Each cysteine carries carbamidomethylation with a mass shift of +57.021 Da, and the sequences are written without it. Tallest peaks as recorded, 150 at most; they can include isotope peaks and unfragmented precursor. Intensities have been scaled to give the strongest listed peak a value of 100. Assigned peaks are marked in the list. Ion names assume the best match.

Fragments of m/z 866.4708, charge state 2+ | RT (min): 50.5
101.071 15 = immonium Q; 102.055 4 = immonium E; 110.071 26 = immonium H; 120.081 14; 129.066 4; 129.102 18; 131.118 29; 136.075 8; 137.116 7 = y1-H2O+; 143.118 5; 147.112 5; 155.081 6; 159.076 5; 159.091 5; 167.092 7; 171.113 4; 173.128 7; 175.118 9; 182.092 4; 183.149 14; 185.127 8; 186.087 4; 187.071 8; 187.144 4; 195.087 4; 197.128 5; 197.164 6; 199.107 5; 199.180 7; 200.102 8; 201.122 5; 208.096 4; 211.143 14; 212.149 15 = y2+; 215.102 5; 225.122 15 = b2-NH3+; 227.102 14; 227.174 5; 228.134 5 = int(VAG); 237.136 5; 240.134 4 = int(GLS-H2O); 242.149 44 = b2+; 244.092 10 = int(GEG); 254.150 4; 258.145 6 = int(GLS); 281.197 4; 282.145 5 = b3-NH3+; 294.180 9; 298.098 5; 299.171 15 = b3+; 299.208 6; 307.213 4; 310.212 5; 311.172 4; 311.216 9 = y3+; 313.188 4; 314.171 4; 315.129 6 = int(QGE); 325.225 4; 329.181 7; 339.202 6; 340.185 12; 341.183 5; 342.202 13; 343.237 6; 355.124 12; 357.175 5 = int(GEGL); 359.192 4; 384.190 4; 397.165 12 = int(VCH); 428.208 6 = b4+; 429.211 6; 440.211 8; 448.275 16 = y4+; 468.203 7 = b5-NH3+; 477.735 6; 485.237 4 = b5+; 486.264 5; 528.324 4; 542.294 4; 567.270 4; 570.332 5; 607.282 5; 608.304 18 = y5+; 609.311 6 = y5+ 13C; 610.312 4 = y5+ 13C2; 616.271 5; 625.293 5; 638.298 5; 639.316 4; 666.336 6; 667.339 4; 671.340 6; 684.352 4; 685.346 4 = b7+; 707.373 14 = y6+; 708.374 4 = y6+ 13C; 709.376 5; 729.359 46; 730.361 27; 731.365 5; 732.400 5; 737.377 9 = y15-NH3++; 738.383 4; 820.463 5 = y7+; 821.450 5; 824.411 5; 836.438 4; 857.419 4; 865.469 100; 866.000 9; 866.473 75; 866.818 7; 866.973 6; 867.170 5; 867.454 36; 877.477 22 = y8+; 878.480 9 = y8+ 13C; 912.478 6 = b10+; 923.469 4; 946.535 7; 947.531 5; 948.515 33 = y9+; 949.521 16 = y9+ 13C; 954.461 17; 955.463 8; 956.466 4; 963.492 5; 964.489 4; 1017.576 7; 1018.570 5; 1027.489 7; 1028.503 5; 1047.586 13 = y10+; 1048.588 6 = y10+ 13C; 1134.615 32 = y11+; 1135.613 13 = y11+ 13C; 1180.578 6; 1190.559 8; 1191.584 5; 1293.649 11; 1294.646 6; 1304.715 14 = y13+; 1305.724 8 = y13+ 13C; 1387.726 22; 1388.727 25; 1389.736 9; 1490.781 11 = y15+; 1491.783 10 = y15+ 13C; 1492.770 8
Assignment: LQGEGLSVAGIVCHVGK(+8) (very high)
Modifications: a heavy SILAC label on K17 | Chemical formula: C68[13C]6H126N20[15N]2O23S | Calculated mass: 1730.9229 Da | Precursor error: +2.4 ppm | Intensity explained: 33% | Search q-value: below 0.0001 | Source protein: Dehydrogenase/reductase SDR family member 2, mitochondrial (DHRS2, Q13268) | Protein positions: 80-96 | Protein's organism: Homo sapiens

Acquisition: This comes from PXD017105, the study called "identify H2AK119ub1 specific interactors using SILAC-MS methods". Sample source (organism): Homo sapiens. Experimental condition: strain: HEK293T; material: nuclear extract pull-down; extract: mononucleosome pull-down, in-gel digest; bait: H2AK119ub1 mononucleosome and unmodified H2A mononucleosome mixed. The peptides result from digestion with trypsin. Peptides were fragmented with HCD and the spectra were recorded on Q Exactive.